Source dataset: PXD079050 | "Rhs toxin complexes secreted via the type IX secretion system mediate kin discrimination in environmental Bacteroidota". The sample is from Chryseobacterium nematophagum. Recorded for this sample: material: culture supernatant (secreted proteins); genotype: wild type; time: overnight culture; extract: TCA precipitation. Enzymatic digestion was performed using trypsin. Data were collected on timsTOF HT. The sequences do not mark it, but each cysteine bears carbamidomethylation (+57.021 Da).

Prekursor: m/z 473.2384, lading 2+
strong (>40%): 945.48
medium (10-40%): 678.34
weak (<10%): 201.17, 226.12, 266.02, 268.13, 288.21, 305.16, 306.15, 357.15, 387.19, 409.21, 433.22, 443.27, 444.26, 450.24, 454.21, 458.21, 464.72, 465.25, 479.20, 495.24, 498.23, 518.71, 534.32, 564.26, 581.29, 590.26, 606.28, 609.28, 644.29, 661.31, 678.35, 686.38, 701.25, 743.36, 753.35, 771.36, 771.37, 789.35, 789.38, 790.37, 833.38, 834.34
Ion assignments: y3 +QFR = 450.24, y4 +M = 581.29, y5 +P = 678.34, b6 = 771.36, y2-NH3 = 305.16, y3-NH3 = 433.22, y4-NH3 = 564.26, y5-NH3 = 661.31, y6-NH3(2+) = 409.21, b4-NH3 = 479.20, b5-H2O = 606.28, b6-H2O = 753.35, a6 = 743.36, prec-NH3(2+) = 464.72, prec = 945.48
Rank 1: [Gln->pyro-Glu]-QRPMQFR [99%]
Chemical formula: C41H64N14O10S
Precursor mass error: -3.0 ppm
Bonds covered: 4 of 6
From protein: Gliding motility lipoprotein GldK (gldK, A0A3M7L8S6)
Taxon: Chryseobacterium nematophagum
Observed mass: 944.462 Da
Residues whose order the peaks leave open: Q1-R2, Q5-F6